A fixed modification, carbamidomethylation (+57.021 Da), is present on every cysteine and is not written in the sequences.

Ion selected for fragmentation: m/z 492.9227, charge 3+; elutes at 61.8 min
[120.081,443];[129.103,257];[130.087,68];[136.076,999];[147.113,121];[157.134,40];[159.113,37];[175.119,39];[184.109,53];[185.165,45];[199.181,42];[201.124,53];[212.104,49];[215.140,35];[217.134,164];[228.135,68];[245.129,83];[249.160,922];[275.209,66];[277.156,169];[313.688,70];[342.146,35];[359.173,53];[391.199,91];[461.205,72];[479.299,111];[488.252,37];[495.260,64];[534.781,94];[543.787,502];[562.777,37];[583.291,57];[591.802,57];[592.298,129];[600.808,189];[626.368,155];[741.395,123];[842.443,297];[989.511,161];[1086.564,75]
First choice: YINPFTDFGFKK
Probability: 0.99
Precursor error: +0.9 ppm
Intensity explained: 93%
Bond coverage: 9 of 11
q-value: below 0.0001
What each peak is: 120.081 F immonium; 129.103 y(1)-H2O+; 130.087 y(1)-NH3+; 136.076 Y immonium; 147.113 y(1)+; 184.109 NP-CO internal; 212.104 NP internal; 217.134 PF-CO internal; 228.135 IN internal; 245.129 PF internal; 249.160 a(2)+; 275.209 y(2)+; 277.156 b(2)+; 313.688 y(5)++; 359.173 NPF internal; 391.199 b(3)+; 461.205 PFTD internal; 479.299 y(4)+; 488.252 b(4)+; 495.260 y(8)++; 534.781 y(9)-H2O++; 543.787 y(9)++; 591.802 y(10)-H2O++; 592.298 y(10)-NH3++; 600.808 y(10)++; 626.368 y(5)+; 741.395 y(6)+; 842.443 y(7)+; 989.511 y(8)+; 1086.564 y(9)+

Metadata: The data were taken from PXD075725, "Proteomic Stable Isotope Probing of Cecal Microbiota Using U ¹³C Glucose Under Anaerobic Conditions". Sample details: organism: mouse cecal microbiota; treatment: 100% U-13C glucose labelling; medium: deoxygenated M9 medium with 0.3 g/L sodium thioglycolate; setting: anaerobic incubation. The protease here was trypsin. The measurements used Orbitrap Fusion Lumos as the mass spectrometer and HCD for fragmentation.